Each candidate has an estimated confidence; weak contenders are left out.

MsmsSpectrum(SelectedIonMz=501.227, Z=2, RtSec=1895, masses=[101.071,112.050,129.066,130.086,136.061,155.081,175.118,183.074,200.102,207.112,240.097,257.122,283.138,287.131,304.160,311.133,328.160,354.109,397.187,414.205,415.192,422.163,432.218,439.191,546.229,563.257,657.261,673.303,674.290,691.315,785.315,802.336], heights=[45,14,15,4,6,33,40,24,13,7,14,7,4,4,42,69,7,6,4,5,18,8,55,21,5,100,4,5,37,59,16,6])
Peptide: (-17.03)-QAQQMQER, probability 0.99
Modifications: cyclisation to pyroglutamate on the N-terminus
Chemical formula: C39H64N14O15S
Backbone bonds with an ion: 6 of 7
Protein's organism: Vibrio cholerae
Measured neutral mass: 1000.439 Da
Order taken from the database: Q1-A2
Annotated peaks: 101.071 = immonium Q; 155.081 = a2; 175.118 = y1; 183.074 = b2; 200.102 = int AQ; 257.122 = int QQ; 283.138 = a3; 287.131 = y2-NH3; 304.160 = y2; 311.133 = b3; 328.160 = int AQQ; 414.205 = y3-H2O; 415.192 = y3-NH3; 422.163 = b4-NH3; 432.218 = y3; 439.191 = b4; 546.229 = y4-NH3; 563.257 = y4; 673.303 = y5-H2O; 674.290 = y5-NH3; 691.315 = y5

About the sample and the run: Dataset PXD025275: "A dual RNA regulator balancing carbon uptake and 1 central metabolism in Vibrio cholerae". The sample was obtained from Vibrio cholerae O1 biovar El Tor str. N16961. The digesting enzyme was trypsin. Tandem mass spectra were obtained on Q Exactive Plus by means of HCD fragmentation.